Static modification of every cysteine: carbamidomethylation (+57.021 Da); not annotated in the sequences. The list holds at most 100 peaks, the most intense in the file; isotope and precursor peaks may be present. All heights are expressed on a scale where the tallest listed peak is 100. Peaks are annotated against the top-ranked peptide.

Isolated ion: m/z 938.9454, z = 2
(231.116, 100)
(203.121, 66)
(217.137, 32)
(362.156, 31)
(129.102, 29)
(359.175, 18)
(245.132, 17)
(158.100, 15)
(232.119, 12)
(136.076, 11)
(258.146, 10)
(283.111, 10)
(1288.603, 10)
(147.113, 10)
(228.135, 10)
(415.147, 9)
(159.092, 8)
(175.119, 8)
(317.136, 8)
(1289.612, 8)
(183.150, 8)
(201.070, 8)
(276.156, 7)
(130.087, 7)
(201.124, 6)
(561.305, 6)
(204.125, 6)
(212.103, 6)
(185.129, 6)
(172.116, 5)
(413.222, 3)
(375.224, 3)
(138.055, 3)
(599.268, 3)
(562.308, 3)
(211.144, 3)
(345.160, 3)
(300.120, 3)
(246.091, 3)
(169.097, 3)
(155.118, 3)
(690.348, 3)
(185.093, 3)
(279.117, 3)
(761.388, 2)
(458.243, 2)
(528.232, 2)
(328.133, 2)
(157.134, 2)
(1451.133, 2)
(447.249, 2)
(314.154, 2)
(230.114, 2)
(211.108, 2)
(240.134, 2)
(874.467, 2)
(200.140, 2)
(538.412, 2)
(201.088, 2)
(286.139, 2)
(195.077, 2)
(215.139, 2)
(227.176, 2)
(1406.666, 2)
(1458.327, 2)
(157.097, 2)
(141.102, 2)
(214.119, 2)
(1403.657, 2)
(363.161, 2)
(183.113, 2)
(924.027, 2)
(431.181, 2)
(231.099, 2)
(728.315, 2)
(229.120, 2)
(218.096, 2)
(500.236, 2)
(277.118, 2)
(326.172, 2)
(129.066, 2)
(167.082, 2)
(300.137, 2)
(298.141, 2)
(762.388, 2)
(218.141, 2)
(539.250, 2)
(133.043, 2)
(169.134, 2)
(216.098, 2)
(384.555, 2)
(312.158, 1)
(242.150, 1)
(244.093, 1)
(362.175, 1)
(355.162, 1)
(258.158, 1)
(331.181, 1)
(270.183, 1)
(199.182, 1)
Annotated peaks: 129.102 y1-H2O, 130.087 y1-NH3, 147.113 y1, 157.097 internal-PS-CO, 157.134 internal-IA-CO, 159.092 imm. W, 167.082 internal-PS-H2O, 185.093 internal-PS, 185.129 internal-IA, 200.140 internal-LN-CO, 201.088 internal-AE, 201.124 internal-DI-CO, 203.121 a2, 204.125 a2 M+1, 212.103 internal-NP, 217.137 internal-ML-CO, 218.141 internal-ML-CO M+1, 228.135 internal-LN, 229.120 internal-DI, 231.116 b2, 232.119 b2 M+1, 245.132 internal-ML, 258.146 y2-H2O, 276.156 y2, 300.120 internal-PSD, 359.175 internal-MLN, 362.156 b3, 363.161 b3 M+1, 375.224 y3, 415.147 internal-PSDD, 431.181 internal-SDDI, 458.243 internal-VMLN, 528.232 internal-PSDDI, 561.305 y4, 562.308 y4 M+1, 599.268 internal-PSDDIA, 690.348 y5, 761.388 y6, 762.388 y6 M+1, 874.467 y7, 1288.603 y11, 1289.612 y11 M+1
Sequence: MVMLNPSDDIAEWVEK
Chance of being right: 99%
Formula: C82H129N19O27S2
Calculated mass: 1875.8747 Da
Precursor mass error: +0.8 ppm
Matched intensity: 72%
Observed mass: 1875.876 Da
Residues whose order the peaks leave open: M1-V2, L4-N5, P6-D9

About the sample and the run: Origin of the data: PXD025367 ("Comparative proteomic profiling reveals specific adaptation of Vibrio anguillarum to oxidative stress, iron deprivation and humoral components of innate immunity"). Origin (species): Vibrio anguillarum. Digest: trypsin. Instrument: Q Exactive, HCD.